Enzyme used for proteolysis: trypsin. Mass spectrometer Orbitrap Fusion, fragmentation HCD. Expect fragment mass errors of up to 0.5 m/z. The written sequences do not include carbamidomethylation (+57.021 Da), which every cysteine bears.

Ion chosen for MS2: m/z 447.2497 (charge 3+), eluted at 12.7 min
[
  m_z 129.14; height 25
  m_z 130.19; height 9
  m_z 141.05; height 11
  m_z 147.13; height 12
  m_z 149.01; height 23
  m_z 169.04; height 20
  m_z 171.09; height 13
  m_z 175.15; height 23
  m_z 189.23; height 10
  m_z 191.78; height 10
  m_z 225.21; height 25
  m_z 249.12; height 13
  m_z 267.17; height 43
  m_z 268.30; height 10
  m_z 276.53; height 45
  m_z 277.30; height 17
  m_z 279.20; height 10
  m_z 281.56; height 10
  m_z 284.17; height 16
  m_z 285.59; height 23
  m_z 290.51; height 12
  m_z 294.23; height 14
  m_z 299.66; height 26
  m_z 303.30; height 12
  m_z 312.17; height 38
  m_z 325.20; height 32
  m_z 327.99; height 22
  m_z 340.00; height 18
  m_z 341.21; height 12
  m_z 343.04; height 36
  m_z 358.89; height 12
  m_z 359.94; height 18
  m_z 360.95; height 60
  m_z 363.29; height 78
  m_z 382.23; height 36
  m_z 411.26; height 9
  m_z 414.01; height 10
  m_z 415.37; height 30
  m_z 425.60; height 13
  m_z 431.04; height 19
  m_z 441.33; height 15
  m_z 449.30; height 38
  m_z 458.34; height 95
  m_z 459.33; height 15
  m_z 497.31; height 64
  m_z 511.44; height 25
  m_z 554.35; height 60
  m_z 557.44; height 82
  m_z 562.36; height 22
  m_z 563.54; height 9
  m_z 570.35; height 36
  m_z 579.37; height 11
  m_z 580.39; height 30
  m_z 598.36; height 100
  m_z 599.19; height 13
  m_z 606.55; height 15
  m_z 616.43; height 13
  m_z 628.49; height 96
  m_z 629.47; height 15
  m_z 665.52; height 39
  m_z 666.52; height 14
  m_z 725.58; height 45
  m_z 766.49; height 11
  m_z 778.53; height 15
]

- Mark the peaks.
  175.15: y1 | 191.78: b4 2+ | 294.23: y2-H2O | 312.17: y2 | 325.20: b3 | 382.23: b4 | 415.37: y7 2+ | 441.33: precursor-H2O 3+ | 449.30: y3 | 562.36: y4 | 563.54: y4 iso1 | 778.53: b8

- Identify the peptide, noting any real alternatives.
  ARPGEPGILHHR
Estimated probability: 99%
Could also be: none

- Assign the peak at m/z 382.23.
  The ion at m/z 382.23 is b4, corresponding to the first 4 residues (ARPG), charge 1+.

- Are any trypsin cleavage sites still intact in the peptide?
  None were missed.

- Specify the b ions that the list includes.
  b3, b4 and b8.